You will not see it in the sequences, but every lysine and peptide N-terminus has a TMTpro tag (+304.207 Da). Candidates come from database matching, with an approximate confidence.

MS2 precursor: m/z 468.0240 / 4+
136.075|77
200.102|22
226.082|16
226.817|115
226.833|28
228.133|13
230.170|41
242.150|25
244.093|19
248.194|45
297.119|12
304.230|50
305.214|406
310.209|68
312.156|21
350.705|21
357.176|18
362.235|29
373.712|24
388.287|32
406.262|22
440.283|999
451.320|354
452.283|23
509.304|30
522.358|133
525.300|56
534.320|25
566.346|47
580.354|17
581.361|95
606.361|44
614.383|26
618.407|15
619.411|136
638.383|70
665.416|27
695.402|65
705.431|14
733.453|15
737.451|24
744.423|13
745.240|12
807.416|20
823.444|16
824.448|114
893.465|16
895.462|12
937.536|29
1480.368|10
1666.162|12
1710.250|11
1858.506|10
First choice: YINELQANPAK
Conf.: confident, 99%
Runners-up: none found
Elemental formula: C72[13C]14H139N17[15N]4O24
Share of listed intensity explained: 73%
Bond coverage: 8 of 10
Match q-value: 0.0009
Observed mass: 1868.067 Da
Ions assigned:
- 136.08: Y immonium
- 200.10: int(QA)
- 226.08: int(NE-H2O)
- 228.13: int(IN)
- 242.15: int(LQ)
- 244.09: int(NE)
- 305.21: whole tag
- 310.21: y3^2
- 357.18: int(INE)
- 440.28: a1
- 451.32: y1
- 522.36: y2
- 581.36: b2
- 619.41: y3
- 695.40: b3
- 733.45: y4
- 807.42: b4-NH3
- 824.45: b4
- 937.54: b5

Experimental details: Digested with trypsin. Measurements were performed with Orbitrap Fusion Lumos as the instrument.